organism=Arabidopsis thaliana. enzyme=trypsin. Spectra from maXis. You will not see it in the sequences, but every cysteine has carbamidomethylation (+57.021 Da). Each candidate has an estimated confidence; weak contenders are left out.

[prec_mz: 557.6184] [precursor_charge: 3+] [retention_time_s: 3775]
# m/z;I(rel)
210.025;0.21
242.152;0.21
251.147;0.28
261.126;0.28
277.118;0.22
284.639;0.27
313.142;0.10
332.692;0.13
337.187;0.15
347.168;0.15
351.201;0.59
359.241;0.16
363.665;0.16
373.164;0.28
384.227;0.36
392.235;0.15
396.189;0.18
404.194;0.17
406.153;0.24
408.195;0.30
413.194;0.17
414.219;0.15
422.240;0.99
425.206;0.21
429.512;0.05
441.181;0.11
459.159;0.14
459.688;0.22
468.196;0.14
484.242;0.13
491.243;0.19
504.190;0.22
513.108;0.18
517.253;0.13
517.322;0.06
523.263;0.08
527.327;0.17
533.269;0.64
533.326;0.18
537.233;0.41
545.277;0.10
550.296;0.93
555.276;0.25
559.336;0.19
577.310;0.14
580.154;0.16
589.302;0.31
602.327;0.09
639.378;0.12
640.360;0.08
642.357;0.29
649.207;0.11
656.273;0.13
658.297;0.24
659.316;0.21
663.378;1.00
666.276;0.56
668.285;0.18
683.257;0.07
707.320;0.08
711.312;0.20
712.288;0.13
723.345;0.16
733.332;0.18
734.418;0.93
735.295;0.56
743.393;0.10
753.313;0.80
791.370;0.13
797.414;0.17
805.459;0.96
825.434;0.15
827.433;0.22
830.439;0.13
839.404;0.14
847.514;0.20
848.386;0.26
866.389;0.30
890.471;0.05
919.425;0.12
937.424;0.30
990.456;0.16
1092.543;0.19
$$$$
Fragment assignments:
351.20,y3 +FGK
422.24,y4 +A
550.30,y5 +Q
663.38,y6 +I
734.42,y7 +A
805.46,y8 +A
261.13,b2 +PY
408.20,b3 +F
537.23,b4 +E
666.28,b5 +E
753.31,b6 +S
866.39,b7 +L
937.42,b8 +A
533.27,y5-NH3
735.30,b6-H2O
848.39,b7-H2O
919.43,b8-H2O
990.46,b9-H2O
242.15,int(IQ)
277.12,int(FE)
347.17,int(QAF)
384.23,int(AAIQ)
404.19,int(QAFG)
Leading candidate: PYFEESLAAIQAFGK
Match probability: 99%
Alternative assignments: none
PTMs: none
Calculated mass: 1669.8352 Da
Mass error: -1.1 ppm
Explained intensity: 53%
Backbone bonds with an ion: 11 of 14
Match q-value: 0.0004
Precursor neutral mass: 1669.833 Da
Residues whose order the peaks leave open: P1-Y2, F13-K15